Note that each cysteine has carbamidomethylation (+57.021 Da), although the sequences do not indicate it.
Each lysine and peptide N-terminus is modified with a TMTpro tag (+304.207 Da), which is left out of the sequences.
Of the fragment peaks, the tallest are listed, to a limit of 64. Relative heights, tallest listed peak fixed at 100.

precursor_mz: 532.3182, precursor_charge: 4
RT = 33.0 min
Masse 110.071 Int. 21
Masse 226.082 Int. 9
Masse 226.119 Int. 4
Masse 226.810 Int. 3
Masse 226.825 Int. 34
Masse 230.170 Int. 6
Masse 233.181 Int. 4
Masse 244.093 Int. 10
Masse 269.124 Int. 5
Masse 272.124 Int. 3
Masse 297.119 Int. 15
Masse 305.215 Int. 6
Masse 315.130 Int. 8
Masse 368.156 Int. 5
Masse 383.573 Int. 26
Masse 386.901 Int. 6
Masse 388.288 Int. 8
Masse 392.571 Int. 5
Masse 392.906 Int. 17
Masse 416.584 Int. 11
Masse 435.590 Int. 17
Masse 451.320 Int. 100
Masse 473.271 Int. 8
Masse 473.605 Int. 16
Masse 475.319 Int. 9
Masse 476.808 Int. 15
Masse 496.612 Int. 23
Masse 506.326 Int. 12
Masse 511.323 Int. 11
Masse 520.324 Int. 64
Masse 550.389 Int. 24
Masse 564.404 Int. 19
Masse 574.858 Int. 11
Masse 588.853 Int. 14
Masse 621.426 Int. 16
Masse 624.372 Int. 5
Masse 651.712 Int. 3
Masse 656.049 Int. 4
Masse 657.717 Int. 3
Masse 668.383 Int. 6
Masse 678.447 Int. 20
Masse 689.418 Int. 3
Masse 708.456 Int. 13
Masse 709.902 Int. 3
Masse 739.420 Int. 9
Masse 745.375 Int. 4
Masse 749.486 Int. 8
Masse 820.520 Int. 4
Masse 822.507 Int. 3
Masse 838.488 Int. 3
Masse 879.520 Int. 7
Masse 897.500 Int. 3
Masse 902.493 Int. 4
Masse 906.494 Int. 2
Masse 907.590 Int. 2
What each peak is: 451.32 y(1), 550.39 y(2), 621.43 y(3), 708.46 y(4), 822.51 y(5), 879.52 y(6), 476.81 b(4)^2, 520.32 b(5)^2, 588.85 b(6)^2, 392.91 b(6)^3, 624.37 b(7)^2, 416.58 b(7)^3, 435.59 b(8)^3, 709.90 b(9)^2, 473.61 b(9)^3, 511.32 b(5)-18^2, 110.07 H immonium, 305.22 intact tag
First choice: KGASSHAGNSAVK
Posterior probability: 0.99
Competing matches: none
Modified residues: only the fixed ones; Elemental formula: C73[13C]21H159N21[15N]6O27; Explained intensity: 54%; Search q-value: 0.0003; Measured neutral mass: 2125.244 Da

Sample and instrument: Biological source: Bdellovibrio bacteriovorus HD100. Recorded for this sample: strain: HD100 and K-12 MG1655; material: cell pellet; genotype: wild type; medium: Ca/HEPES buffer. Enzymatic digestion was performed using trypsin. The measurements were made on Orbitrap Fusion Lumos.